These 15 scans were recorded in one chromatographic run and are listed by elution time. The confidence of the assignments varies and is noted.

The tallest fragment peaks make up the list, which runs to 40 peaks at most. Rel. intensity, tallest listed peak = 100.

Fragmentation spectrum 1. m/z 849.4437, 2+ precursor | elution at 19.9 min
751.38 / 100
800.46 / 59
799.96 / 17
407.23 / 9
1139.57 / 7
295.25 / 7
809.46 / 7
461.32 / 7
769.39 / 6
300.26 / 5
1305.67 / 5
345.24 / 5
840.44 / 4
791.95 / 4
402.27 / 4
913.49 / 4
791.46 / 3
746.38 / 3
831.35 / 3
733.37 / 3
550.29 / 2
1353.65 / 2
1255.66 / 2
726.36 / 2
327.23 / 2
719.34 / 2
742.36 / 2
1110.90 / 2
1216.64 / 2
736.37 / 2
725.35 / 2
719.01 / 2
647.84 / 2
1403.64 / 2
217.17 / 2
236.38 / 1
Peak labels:
* 345.24 = y3 +PPK(+4.03)
* 402.27 = y4 +G
* 913.49 = y9
* 1139.57 = y11 +PE
* 1403.64 = y13 +PS(+79.97)
* 295.25 = b2 +R(+6.02)K(+4.03)
* 1353.65 = b12
* 327.23 = y3-H2O
* 1305.67 = y13-H3PO4
* 461.32 = b4-H3PO4
* 550.29 = b10-H3PO4++
* 1255.66 = b12-H3PO4
* 800.46 = prec-H3PO4++
* 840.44 = prec-H2O++
What it could be:
  R(+6.02)K(+4.03)PS(+79.97)PEPEGEVGPPK(+4.03) (90%)
Modified residues: a heavy SILAC label on R1, a SILAC label on K2, phosphorylation on S4 and a SILAC label on K15; Theoretical neutral mass: 1696.8732 Da; Backbone bonds with an ion: 5 of 14; Species: Homo sapiens; Precursor neutral mass: 1696.873 Da

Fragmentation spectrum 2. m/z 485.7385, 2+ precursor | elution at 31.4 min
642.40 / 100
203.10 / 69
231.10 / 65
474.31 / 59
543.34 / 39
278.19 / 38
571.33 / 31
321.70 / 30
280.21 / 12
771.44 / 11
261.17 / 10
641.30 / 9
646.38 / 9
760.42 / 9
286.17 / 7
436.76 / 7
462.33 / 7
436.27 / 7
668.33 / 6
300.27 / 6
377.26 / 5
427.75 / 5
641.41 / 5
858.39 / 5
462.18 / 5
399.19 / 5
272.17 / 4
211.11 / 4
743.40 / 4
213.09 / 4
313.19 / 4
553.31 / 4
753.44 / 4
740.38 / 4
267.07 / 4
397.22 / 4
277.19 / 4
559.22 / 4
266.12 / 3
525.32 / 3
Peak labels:
* 278.19 = y2 +PR(+6.02)
* 377.26 = y3 +V
* 474.31 = y4 +P
* 740.38 = y6 +VS(+79.97)
* 231.10 = b2 +TE
* 261.17 = y2-NH3
* 543.34 = y5-H3PO4
* 272.17 = y5-H3PO4++
* 642.40 = y6-H3PO4
* 321.70 = y6-H3PO4++
* 771.44 = y7-H3PO4
* 213.09 = b2-H2O
* 399.19 = b4-H3PO4
* 203.10 = a2
* 267.07 = internal VS(+79.97)
What it could be:
  TEVS(+79.97)PVPR(+6.02) (99%)
Modified residues: phosphorylation on S4 and a heavy SILAC label on R8; Theoretical neutral mass: 969.4628 Da; Backbone bonds with an ion: 4 of 7; Species: Homo sapiens; Precursor neutral mass: 969.462 Da

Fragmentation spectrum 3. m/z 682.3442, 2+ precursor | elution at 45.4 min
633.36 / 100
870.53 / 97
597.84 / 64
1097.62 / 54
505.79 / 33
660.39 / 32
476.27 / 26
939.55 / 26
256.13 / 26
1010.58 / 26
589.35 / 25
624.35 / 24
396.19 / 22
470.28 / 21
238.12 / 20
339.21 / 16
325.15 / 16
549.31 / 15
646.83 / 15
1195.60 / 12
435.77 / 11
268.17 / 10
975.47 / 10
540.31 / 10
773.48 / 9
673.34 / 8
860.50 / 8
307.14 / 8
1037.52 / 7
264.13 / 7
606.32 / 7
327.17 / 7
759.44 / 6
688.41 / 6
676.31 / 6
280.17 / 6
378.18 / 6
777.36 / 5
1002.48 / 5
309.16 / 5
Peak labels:
* 268.17 = y2 +SR(+6.02)
* 339.21 = y3 +A
* 476.27 = y4 +H
* 589.35 = y5 +L
* 660.39 = y6 +A
* 773.48 = y7 +L
* 870.53 = y8 +P
* 435.77 = y8++
* 1037.52 = y9 +S(+79.97)
* 1195.60 = y11 +SA
* 646.83 = y12++ +P
* 256.13 = b3 +APS
* 327.17 = b4 +A
* 939.55 = y9-H3PO4
* 470.28 = y9-H3PO4++
* 1010.58 = y10-H3PO4
* 505.79 = y10-H3PO4++
* 1097.62 = y11-H3PO4
* 549.31 = y11-H3PO4++
* 597.84 = y12-H3PO4++
* 238.12 = b3-H2O
* 309.16 = b4-H2O
* 396.19 = b5-H3PO4
* 606.32 = b7-H3PO4
* 633.36 = prec-H3PO4++
* 673.34 = prec-H2O++
What it could be:
  APSAS(+79.97)PLALHASR(+6.02) (99%)
Modified residues: phosphorylation on S5 and a heavy SILAC label on R13; Theoretical neutral mass: 1362.6752 Da; Backbone bonds with an ion: 11 of 12; Species: Homo sapiens; Precursor neutral mass: 1362.674 Da

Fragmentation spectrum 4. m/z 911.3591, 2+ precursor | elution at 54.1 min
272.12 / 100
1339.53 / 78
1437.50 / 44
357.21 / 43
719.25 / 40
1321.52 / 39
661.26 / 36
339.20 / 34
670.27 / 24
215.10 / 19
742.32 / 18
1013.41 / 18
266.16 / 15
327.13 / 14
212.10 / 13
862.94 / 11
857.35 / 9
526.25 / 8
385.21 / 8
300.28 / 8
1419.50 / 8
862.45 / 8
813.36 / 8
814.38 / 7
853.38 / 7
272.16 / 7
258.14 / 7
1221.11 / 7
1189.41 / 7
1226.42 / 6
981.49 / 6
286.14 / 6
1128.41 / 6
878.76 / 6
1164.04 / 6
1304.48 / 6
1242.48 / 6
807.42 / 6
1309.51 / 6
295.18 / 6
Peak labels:
* 266.16 = y2 +DK(+4.03)
* 526.25 = y4 +ME
* 742.32 = y6 +SE
* 857.35 = y7 +D
* 1226.42 = y10 +DS(+79.97)S
* 1437.50 = y12 +PN
* 719.25 = y12++
* 215.10 = b2 +VD
* 272.12 = b3 +G
* 385.21 = b4 +I
* 1013.41 = y9-H3PO4
* 1242.48 = y11-H3PO4
* 1339.53 = y12-H3PO4
* 1419.50 = y12-H2O
* 670.27 = y12-H3PO4++
* 357.21 = a4
* 212.10 = internal PN
* 286.14 = internal DGI
* 327.13 = internal PND
What it could be:
  VDGIPNDS(+79.97)SDSEMEDK(+4.03) (55%)
  VDGIPNDSS(+79.97)DSEMEDK(+4.03) (45%)
Species: Homo sapiens; Precursor neutral mass: 1820.704 Da

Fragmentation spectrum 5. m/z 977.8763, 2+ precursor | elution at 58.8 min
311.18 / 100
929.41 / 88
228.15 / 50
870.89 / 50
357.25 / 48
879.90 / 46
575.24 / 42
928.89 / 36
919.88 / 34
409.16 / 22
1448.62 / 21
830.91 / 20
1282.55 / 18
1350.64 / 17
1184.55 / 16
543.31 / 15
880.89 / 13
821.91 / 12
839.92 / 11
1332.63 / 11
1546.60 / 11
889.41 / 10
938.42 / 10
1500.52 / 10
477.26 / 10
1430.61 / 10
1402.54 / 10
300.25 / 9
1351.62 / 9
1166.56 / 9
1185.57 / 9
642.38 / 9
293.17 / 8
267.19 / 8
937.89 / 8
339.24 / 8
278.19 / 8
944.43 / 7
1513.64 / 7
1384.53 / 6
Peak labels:
* 357.25 = y3 +PIK
* 543.31 = y5 +GE
* 642.38 = y6 +V
* 938.42 = y8 +S(+79.97)E
* 1282.55 = y11 +PC(+57.02)S
* 1546.60 = y13 +PS(+79.97)
* 228.15 = b2 +RA
* 409.16 = b3 +T(+79.97)
* 339.24 = y3-H2O
* 1448.62 = y13-H3PO4
* 311.18 = b3-H3PO4
* 575.24 = b5-H3PO4
* 1500.52 = b13-H3PO4
* 928.89 = prec-H3PO4++
What it could be:
  RAT(+79.97)PS(+79.97)PC(+57.02)SS(+79.97)EVGEPIK (55%)
  RAT(+79.97)PS(+79.97)PC(+57.02)S(+79.97)SEVGEPIK (30%)
Species: Homo sapiens; Precursor neutral mass: 1953.738 Da

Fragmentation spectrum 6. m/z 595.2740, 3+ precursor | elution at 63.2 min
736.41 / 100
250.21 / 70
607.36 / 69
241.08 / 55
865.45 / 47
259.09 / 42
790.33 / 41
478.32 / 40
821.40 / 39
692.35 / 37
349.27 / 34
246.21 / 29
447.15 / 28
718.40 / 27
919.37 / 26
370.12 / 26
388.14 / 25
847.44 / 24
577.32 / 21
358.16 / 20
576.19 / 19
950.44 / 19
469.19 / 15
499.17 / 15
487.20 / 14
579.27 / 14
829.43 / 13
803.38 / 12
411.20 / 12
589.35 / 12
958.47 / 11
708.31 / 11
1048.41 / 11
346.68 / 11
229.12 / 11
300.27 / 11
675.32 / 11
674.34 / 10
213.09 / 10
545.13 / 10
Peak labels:
* 250.21 = y2 +VK(+4.03)
* 349.27 = y3 +V
* 478.32 = y4 +E
* 607.36 = y5 +E
* 736.41 = y6 +E
* 865.45 = y7 +E
* 246.21 = b2 +LK(+4.03)
* 790.33 = b6
* 919.37 = b7 +E
* 589.35 = y5-H2O
* 718.40 = y6-H2O
* 847.44 = y7-H2O
* 692.35 = b6-H3PO4
* 346.68 = b6-H3PO4++
* 821.40 = b7-H3PO4
* 411.20 = b7-H3PO4++
* 950.44 = b8-H3PO4
* 229.12 = internal EV
* 241.08 = internal EE-H2O
* 259.09 = internal EE
* 358.16 = internal EEV
* 370.12 = internal EEE-H2O
* 388.14 = internal EEE
* 487.20 = internal EEEV
* 545.13 = internal FS(+79.97)DD
What it could be:
  LK(+4.03)FS(+79.97)DDEEEEEVVK(+4.03) (99%)
Modified residues: a SILAC label on K2, phosphorylation on S4 and a SILAC label on K14; Theoretical neutral mass: 1782.8052 Da; Backbone bonds with an ion: 8 of 13; Species: Homo sapiens; Precursor neutral mass: 1782.800 Da

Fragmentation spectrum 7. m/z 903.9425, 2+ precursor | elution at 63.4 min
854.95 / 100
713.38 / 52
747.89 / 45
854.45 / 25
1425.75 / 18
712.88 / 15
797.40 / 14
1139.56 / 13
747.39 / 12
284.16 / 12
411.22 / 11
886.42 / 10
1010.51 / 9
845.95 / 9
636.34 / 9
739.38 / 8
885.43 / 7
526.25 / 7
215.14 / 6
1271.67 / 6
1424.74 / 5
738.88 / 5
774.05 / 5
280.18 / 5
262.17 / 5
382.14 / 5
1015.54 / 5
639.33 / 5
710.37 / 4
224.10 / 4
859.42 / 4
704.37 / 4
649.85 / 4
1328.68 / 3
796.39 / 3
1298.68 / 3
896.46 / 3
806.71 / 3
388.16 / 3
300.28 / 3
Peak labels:
* 280.18 = y2 +EK(+4.03)
* 411.22 = y3 +M
* 526.25 = y4 +D
* 639.33 = y5 +L
* 710.37 = y6 +A
* 797.40 = y7 +S
* 896.46 = y8 +V
* 1010.51 = y9 +N
* 1139.56 = y10 +E
* 1271.67 = y11 +K(+4.03)
* 636.34 = y11++
* 1425.75 = y13 +PG
* 713.38 = y13++
* 215.14 = b2 +TL
* 382.14 = b3 +S(+79.97)
* 262.17 = y2-H2O
* 704.37 = y13-H2O++
* 747.89 = y14-H3PO4++
* 284.16 = b3-H3PO4
* 1298.68 = b13-H3PO4
* 649.85 = b13-H3PO4++
* 854.95 = prec-H3PO4++
What it could be:
  TLS(+79.97)PGK(+4.03)ENVSALDMEK(+4.03) (99%)
Modified residues: phosphorylation on S3, a SILAC label on K6 and a SILAC label on K16; Theoretical neutral mass: 1805.8722 Da; Backbone bonds with an ion: 12 of 15; Species: Homo sapiens; Precursor neutral mass: 1805.870 Da

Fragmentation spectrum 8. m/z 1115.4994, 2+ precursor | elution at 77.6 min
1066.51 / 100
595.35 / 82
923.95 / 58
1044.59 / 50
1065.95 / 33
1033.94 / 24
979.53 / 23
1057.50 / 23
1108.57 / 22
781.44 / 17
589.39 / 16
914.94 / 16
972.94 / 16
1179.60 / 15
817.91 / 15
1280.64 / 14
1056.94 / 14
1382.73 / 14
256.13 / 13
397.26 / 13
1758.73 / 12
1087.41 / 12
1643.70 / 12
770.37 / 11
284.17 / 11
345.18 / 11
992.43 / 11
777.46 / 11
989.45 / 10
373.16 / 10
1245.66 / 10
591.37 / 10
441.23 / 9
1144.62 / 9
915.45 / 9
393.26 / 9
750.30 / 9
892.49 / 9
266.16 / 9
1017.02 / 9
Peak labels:
* 972.94 = y16++
* 1065.95 = y18++ +AD
* 750.30 = b7
* 1144.62 = y10-H3PO4
* 1245.66 = y11-H3PO4
* 1382.73 = y12-H3PO4
* 817.91 = y14-H3PO4++
* 923.95 = y16-H3PO4++
* 1056.94 = y18-H2O++
* 1066.51 = prec-H3PO4++
What it could be:
  VADPDHDHTGFLT(+79.97)EYVATR(+6.02) (45%)
  VADPDHDHTGFLTEYVAT(+79.97)R(+6.02) (35%)
  VADPDHDHT(+79.97)GFLTEYVATR(+6.02) (10%)
Species: Homo sapiens; Precursor neutral mass: 2228.984 Da

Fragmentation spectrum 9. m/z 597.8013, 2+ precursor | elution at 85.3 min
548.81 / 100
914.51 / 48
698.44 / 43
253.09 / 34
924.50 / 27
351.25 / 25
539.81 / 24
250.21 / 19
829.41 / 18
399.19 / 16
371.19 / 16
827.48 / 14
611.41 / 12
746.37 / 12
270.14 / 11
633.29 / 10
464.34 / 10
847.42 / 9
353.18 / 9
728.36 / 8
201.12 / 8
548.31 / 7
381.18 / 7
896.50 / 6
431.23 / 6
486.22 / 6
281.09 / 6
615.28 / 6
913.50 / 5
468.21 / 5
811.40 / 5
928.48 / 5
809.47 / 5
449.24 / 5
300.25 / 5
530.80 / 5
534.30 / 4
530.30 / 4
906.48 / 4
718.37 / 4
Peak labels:
* 250.21 = y2 +VK(+4.03)
* 351.25 = y3 +T
* 464.34 = y4 +L
* 611.41 = y5 +F
* 698.44 = y6 +S
* 827.48 = y7 +E
* 914.51 = y8 +S
* 281.09 = b2 +S(+79.97)I
* 809.47 = y7-H2O
* 896.50 = y8-H2O
* 270.14 = b3-H3PO4
* 399.19 = b4-H3PO4
* 486.22 = b5-H3PO4
* 633.29 = b6-H3PO4
* 746.37 = b7-H3PO4
* 847.42 = b8-H3PO4
* 253.09 = a2
* 548.81 = prec-H3PO4++
* 201.12 = internal IS
* 449.24 = internal SFLT
What it could be:
  S(+79.97)ISESFLTVK(+4.03) (98%)
Modified residues: phosphorylation on S1 and a SILAC label on K10; Theoretical neutral mass: 1193.5883 Da; Backbone bonds with an ion: 7 of 9; Species: Homo sapiens; Precursor neutral mass: 1193.588 Da

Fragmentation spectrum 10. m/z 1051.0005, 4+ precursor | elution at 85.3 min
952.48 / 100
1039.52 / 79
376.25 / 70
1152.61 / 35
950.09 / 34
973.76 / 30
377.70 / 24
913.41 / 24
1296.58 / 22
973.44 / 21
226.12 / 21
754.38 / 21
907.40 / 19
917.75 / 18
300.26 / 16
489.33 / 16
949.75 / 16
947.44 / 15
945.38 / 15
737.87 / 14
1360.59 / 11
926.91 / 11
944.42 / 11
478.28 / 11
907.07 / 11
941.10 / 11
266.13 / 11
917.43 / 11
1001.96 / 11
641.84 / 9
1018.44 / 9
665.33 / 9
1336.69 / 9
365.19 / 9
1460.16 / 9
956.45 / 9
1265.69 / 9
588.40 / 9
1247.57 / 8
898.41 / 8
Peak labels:
* 754.38 = y6
* 377.70 = y6++
* 952.48 = y8 +PT
* 1039.52 = y9 +S
* 1152.61 = y10 +L
* 1265.69 = y11 +L
* 1360.59 = b25-NH3++
What it could be:
  QLSADSAEAHSAHQQPPHYTTS(+79.97)ALQQALLSPTPPDYTR(+6.02) (10%)
  QLSADS(+79.97)AEAHSAHQQPPHYTTSALQQALLSPTPPDYTR(+6.02) (10%)
  QLS(+79.97)ADSAEAHSAHQQPPHYTTSALQQALLSPTPPDYTR(+6.02) (10%)
  QLSADSAEAHS(+79.97)AHQQPPHYTTSALQQALLSPTPPDYTR(+6.02) (10%)
Precursor neutral mass: 4199.973 Da

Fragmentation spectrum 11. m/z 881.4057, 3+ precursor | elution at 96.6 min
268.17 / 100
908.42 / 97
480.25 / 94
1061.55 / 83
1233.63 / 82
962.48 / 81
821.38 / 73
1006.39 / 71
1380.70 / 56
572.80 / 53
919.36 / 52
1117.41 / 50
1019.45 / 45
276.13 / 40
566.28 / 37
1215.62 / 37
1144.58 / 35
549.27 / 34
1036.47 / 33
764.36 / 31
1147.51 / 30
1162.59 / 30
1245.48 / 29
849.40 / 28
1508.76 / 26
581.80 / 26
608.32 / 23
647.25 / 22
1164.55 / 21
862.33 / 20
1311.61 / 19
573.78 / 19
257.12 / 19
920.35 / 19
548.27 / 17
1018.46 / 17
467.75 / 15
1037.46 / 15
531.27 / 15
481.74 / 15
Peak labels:
* 268.17 = y2 +SR(+6.02)
* 480.25 = y4 +PD
* 647.25 = y5 +S(+79.97)
* 862.33 = y7 +SQ
* 919.36 = y8 +G
* 1006.39 = y9 +S
* 566.28 = b5
* 849.40 = b8 +PDA
* 962.48 = b9 +L
* 481.74 = b9++
* 1061.55 = b10 +V
* 531.27 = b10++
* 1162.59 = b11 +T
* 581.80 = b11++
* 1233.63 = b12 +A
* 1380.70 = b13 +F
* 1508.76 = b14 +Q
* 549.27 = y5-H3PO4
* 764.36 = y7-H3PO4
* 821.38 = y8-H3PO4
* 908.42 = y9-H3PO4
* 1036.47 = y10-H3PO4
* 1164.55 = y11-H3PO4
* 1245.48 = y11-NH3
* 1311.61 = y12-H3PO4
* 548.27 = b5-H2O
* 1144.58 = b11-H2O
* 572.80 = b11-H2O++
* 1215.62 = b12-H2O
* 608.32 = b12-H2O++
* 257.12 = internal QQ
* 276.13 = internal FQ
What it could be:
  SPLMHPDALVTAFQQSGSQS(+79.97)PDSR(+6.02) (99%)
Modified residues: phosphorylation on S20 and a heavy SILAC label on R24; Theoretical neutral mass: 2641.1939 Da; Backbone bonds with an ion: 14 of 23; Species: Homo sapiens; Precursor neutral mass: 2641.195 Da

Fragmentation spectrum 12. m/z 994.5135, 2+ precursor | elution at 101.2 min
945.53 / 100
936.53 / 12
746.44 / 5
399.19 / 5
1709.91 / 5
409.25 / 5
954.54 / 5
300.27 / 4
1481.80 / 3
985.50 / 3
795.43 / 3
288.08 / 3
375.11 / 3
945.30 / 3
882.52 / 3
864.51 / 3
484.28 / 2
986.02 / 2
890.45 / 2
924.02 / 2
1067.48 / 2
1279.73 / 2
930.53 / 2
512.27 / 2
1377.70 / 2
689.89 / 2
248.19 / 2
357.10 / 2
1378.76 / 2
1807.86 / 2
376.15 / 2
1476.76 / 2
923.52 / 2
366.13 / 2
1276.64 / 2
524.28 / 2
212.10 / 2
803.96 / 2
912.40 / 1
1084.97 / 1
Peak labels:
* 409.25 = y3 +LDR(+6.02)
* 524.28 = y4 +D
* 882.52 = y7 +PVR(+6.02)
* 1276.64 = y11
* 1377.70 = y12 +T
* 1476.76 = y13 +V
* 795.43 = y14++ +I
* 399.19 = b4
* 512.27 = b5 +I
* 864.51 = y7-H2O
* 1279.73 = y12-H3PO4
* 689.89 = y13-H3PO4++
* 746.44 = y14-H3PO4++
* 803.96 = y15-H3PO4++
* 1481.80 = b15-H3PO4
* 1709.91 = b17-H3PO4
* 484.28 = a5
* 945.53 = prec-H3PO4++
* 985.50 = prec-H2O++
* 986.02 = prec-NH3++
What it could be:
  SPVDIVTGGIS(+79.97)PVR(+6.02)DLDR(+6.02) (98%)
Modified residues: phosphorylation on S11, a heavy SILAC label on R14 and a heavy SILAC label on R18; Theoretical neutral mass: 1987.0178 Da; Backbone bonds with an ion: 7 of 17; Species: Homo sapiens; Precursor neutral mass: 1987.012 Da

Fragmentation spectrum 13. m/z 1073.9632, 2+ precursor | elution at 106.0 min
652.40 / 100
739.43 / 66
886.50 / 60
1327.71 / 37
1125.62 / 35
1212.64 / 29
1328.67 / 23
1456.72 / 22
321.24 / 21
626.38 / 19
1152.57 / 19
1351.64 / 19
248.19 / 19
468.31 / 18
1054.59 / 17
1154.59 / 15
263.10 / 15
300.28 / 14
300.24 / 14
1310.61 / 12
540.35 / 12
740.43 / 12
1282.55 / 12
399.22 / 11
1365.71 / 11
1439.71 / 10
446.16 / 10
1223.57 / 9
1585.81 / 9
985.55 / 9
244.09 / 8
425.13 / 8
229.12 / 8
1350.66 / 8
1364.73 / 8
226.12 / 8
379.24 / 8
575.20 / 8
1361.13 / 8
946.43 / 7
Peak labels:
* 321.24 = y3 +GLK(+4.03)
* 468.31 = y4 +F
* 652.40 = y6 +PS
* 739.43 = y7 +S
* 886.50 = y8 +F
* 985.55 = y9 +V
* 1152.57 = y10 +S(+79.97)
* 263.10 = b2 +FD
* 1054.59 = y10-H3PO4
* 1125.62 = y11-H3PO4
* 1212.64 = y12-H3PO4
* 1456.72 = y14-H3PO4
* 446.16 = b4-H2O
* 244.09 = internal NE
What it could be:
  FDSNEEDSAS(+79.97)VFSPSFGLK(+4.03) (98%)
Modified residues: phosphorylation on S10 and a SILAC label on K19; Theoretical neutral mass: 2145.9082 Da; Backbone bonds with an ion: 8 of 18; Species: Homo sapiens; Precursor neutral mass: 2145.912 Da

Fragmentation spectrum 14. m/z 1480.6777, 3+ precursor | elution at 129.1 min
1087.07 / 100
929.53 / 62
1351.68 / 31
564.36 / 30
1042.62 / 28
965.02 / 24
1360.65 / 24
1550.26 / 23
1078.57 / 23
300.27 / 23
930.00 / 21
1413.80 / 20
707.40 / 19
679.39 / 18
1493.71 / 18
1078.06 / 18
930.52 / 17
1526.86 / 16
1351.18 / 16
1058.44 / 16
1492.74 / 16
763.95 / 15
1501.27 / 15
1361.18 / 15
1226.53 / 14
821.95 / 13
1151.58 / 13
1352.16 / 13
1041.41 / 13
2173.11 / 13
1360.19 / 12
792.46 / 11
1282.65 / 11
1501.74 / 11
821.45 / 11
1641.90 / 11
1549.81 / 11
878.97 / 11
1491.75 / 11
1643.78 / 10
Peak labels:
* 564.36 = y5
* 679.39 = y6 +D
* 792.46 = y7 +L
* 929.53 = y8 +H
* 1042.62 = y9 +I
* 1413.80 = y13
* 707.40 = y13++
* 1526.86 = y14 +L
* 763.95 = y14++
* 1641.90 = y15 +D
* 821.45 = y15++
* 878.97 = y16++ +D
* 965.02 = y18++ +AT
* 2173.11 = y20 +PF
* 1087.07 = y20++
* 1151.58 = y21++ +E
* 1058.44 = b10
* 1078.06 = y20-H2O++
* 1078.57 = y20-NH3++
* 1360.19 = y25-H3PO4++
* 1041.41 = b10-NH3
* 1226.53 = b12-H2O
* 821.95 = y15++ iso1
What it could be:
  ISEQNDADNASVLS(+79.97)VSS(+79.97)NFEPFATDDLGNTVIHLDQALAR(+6.02) (25%)
  ISEQNDADNASVLS(+79.97)VS(+79.97)SNFEPFATDDLGNTVIHLDQALAR(+6.02) (20%)
  ISEQNDADNASVLSVS(+79.97)S(+79.97)NFEPFATDDLGNTVIHLDQALAR(+6.02) (15%)
  ISEQNDADNAS(+79.97)VLSVSS(+79.97)NFEPFATDDLGNTVIHLDQALAR(+6.02) (10%)
Precursor neutral mass: 4439.011 Da

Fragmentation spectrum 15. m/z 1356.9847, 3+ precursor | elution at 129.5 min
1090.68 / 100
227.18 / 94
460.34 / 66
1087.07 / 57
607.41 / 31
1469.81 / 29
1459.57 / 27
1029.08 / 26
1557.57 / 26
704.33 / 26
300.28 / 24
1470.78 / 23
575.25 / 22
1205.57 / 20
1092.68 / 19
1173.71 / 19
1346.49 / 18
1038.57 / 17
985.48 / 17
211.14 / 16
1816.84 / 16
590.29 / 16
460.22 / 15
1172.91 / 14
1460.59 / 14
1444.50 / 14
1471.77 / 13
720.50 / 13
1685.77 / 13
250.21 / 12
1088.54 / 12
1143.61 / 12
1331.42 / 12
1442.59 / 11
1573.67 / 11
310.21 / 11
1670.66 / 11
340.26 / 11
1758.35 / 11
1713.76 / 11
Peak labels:
* 250.21 = y2 +VK(+4.03)
* 460.34 = y4 +PL
* 607.41 = y5 +F
* 720.50 = y6 +I
* 1090.68 = y10
* 1469.81 = y13 +PTT(+79.97)
* 1087.07 = y19++
* 1143.61 = y20++ +L
* 1816.84 = y31++
* 227.18 = b2 +IL
* 340.26 = b3 +L
* 1670.66 = b14
* 1173.71 = y11-H3PO4
* 1685.77 = b15-H3PO4
* 1573.67 = b27-NH3++
* 211.14 = internal LP
* 310.21 = internal PLV
* 704.33 = internal PNMDK(+4.03)N
What it could be:
  ILLPS(+79.97)FQDSEDDDDILPNMDK(+4.03)NPTT(+79.97)PSSVIFPLVK(+4.03) (45%)
  ILLPSFQDS(+79.97)EDDDDILPNMDK(+4.03)NPTT(+79.97)PSSVIFPLVK(+4.03) (40%)
Species: Homo sapiens; Precursor neutral mass: 4067.932 Da

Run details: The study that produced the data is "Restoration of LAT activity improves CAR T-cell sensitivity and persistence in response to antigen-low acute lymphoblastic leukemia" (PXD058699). The sample material stems from Homo sapiens. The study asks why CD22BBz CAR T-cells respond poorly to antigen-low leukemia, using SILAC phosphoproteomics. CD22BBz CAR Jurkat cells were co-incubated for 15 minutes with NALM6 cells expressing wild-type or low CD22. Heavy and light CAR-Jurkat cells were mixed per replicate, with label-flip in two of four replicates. Sample conditions: strain: Jurkat (CD22BBz CAR clone) co-incubated with NALM6; material: cells; time: 15 min co-incubation; extract: phosphopeptides (TiO2 and Fe-NTA enrichment); fraction: high pH fraction 5. Peptides were generated by digestion with trypsin. Instrument = Q Exactive HF-X; fragmentation = HCD.